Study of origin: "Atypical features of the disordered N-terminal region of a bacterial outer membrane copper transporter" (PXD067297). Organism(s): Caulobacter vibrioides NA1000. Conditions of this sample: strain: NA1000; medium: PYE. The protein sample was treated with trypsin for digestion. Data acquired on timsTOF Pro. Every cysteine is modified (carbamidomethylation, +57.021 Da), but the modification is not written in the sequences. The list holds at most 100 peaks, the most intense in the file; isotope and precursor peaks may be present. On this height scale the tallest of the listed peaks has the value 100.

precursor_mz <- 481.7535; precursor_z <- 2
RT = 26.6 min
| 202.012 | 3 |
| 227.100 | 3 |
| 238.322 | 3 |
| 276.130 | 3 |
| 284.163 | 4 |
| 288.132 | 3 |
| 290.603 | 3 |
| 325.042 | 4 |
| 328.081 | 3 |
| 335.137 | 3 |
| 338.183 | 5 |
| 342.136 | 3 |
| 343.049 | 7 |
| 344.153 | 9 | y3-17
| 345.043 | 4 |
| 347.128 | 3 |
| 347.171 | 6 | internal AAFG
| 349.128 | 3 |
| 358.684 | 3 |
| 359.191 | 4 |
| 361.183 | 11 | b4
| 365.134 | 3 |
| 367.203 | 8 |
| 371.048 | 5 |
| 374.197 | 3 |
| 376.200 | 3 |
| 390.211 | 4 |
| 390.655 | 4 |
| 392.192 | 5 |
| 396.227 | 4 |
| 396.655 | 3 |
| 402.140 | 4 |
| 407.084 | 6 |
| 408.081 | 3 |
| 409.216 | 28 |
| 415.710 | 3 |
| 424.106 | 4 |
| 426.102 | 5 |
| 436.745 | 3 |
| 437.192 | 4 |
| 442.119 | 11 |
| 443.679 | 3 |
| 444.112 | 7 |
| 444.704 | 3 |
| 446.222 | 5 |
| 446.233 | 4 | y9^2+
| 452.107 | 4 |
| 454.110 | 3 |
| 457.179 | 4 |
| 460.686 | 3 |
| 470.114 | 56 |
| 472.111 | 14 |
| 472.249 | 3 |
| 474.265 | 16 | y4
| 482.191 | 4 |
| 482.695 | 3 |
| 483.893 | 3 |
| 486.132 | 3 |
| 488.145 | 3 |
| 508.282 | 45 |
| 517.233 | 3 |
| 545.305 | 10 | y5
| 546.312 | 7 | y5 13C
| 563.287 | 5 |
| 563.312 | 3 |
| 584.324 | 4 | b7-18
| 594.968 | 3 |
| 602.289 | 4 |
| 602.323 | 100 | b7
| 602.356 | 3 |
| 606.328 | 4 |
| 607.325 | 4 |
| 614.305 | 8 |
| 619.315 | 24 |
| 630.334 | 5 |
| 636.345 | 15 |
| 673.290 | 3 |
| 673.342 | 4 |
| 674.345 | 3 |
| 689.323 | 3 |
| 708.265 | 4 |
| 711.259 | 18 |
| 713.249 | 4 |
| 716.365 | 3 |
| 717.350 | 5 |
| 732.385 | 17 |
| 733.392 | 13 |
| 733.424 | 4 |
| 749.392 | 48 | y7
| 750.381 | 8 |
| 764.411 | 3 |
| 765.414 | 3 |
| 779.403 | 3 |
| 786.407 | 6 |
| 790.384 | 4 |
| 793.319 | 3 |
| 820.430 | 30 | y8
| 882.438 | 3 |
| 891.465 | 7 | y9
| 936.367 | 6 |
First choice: AAAFGALGER - 0.99
Theoretical neutral mass: 961.4981 Da; Cleavages seen: 7 of 9; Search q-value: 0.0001; Source protein: MarR-family transcriptional regulator (CCNA_02474, A0A0H3C962); Residues: 7-16; Species: Caulobacter vibrioides; Measured neutral mass: 961.492 Da; Termini: one end was not made by the enzyme